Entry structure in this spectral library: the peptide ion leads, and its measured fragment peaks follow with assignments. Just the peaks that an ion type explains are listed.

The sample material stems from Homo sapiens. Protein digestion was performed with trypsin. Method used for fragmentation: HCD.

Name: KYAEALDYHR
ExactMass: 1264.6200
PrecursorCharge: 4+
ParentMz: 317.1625
mzs: [110.072,112.088,136.076,156.593,157.109,157.134,158.093,173.093,175.119,183.076,185.129,201.087,201.124,207.113,229.118,229.611,235.107,238.125,264.170,273.134,274.155,275.136,292.165,294.168,295.153,295.638,300.154,301.130,312.178,335.208,345.192,346.174,352.180,363.203,416.157,458.218,474.234,475.242,492.246,572.260,590.269,703.352]
intensities: [29,3,47,6,6,57,10,7,86,3,12,3,14,6,17,2,2,13,2,2,25,10,26,10,5,19,2,16,63,11,24,9,12,34,7,6,6,98,8,6,100,6]
label: ["immonium H","immonium R-17","immonium Y","y2(2+)","y1-18","internal-AL-28","y1-17","internal-AE-28","y1","internal-AE-18","internal-AL","internal-AE","internal-LD-28","internal-YA-28","internal-LD","y3-17(2+)","internal-YA","y3(2+)","a2","internal-YH-28","b2-18","b2-17","b2","y2-18","y2-17","y4(2+)","internal-ALD","internal-YH","y2","a3","b3-18","b3-17","y5(2+)","b3","internal-DYH","y3-17","b4-18","y3","b4","y4-18","y4","y5"]
Estimated probability: 99%